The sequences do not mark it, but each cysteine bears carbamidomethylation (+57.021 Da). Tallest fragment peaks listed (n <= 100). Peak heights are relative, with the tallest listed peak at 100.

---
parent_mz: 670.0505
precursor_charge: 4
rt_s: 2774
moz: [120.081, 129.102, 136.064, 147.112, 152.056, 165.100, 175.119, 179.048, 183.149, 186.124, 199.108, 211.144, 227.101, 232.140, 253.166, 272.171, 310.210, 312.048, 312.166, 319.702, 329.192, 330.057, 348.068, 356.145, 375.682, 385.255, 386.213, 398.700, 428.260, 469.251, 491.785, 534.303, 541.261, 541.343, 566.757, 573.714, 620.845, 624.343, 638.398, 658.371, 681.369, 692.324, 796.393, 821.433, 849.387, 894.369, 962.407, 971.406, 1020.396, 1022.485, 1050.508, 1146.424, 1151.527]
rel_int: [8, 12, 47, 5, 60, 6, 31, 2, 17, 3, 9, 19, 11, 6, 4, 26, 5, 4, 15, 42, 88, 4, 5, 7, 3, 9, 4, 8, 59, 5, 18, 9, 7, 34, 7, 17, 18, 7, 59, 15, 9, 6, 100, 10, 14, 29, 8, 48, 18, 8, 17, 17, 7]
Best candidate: LRVEGS(ph)GDPEEGKMDDEDPLVPGR
Match confidence: very high
Mods: phosphorylation on S6; Calculated monoisotopic mass: 2676.1738 Da; Precursor error: -0.4 ppm; Intensity explained: 65%; Backbone bonds with an ion: 7 of 23; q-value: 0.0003; Source protein: Non-receptor tyrosine-protein kinase TYK2 (TYK2, P29597); Position in protein: 608-631
Explained peaks: 165.100 (y3++); 175.119 (y1); 183.149 (int PL-CO); 186.124 (int GK); 199.108 (int PE-CO); 211.144 (int PL); 227.101 (int PE); 232.140 (y2); 253.166 (b2-NH3); 310.210 (int PLV); 312.166 (y3-NH3); 319.702 (y6++); 329.192 (y3); 356.145 (int PEE); 398.700 (b8-H3PO4++); 428.260 (y4); 541.261 (int PEEGK); 541.343 (y5); 624.343 (b6-H3PO4); 638.398 (y6); 681.369 (b7-H3PO4); 796.393 (b8-H3PO4); 894.369 (b8); 971.406 (b18-H3PO4++); 1020.396 (b18++); 1022.485 (b10-H3PO4); 1151.527 (b11-H3PO4)

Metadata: Source species: Homo sapiens. Recorded for this sample: material: cancer cell line. The enzyme used for digestion was trypsin. Instrument: Q Exactive Plus.